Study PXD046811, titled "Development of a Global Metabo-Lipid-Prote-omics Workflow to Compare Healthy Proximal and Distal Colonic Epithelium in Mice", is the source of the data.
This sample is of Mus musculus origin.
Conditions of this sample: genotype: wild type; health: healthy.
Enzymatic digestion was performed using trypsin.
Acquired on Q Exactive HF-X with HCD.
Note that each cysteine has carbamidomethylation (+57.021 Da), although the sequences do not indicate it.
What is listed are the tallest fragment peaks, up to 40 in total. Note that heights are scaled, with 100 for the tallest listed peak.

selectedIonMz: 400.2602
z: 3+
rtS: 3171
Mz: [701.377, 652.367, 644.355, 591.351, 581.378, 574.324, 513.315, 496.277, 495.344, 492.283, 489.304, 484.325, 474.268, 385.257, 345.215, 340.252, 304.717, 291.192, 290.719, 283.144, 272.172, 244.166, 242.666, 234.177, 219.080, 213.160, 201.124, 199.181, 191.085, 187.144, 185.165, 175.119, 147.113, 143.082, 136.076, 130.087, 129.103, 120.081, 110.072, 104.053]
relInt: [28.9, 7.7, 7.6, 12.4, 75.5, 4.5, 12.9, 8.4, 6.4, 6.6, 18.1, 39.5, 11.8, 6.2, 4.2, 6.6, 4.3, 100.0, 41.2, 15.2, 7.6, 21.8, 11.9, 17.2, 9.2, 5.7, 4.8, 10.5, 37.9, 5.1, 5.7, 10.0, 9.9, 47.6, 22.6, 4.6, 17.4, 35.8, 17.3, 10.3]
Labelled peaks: 120.081 [immonium F] | 129.103 [y1-H2O] | 130.087 [y1-NH3] | 147.113 [y1] | 244.166 [y2] | 304.717 [b5 2+] | 345.215 [y3] | 474.268 [y4-H2O] | 492.283 [y4] | 495.344 [b4] | 574.324 [y5-NH3] | 591.351 [y5]
Candidate peptides:
#1 RKPLIVFTPK (prob. 0.95)
Formula: C58H99N15O12
Theoretical neutral mass: 1197.7598 Da
Mass error: -0.8 ppm
Intensity explained: 19%
Bond coverage: 6 of 9
Peptide ends: one end was not made by the enzyme
Order not shown by the fragments: R1-L4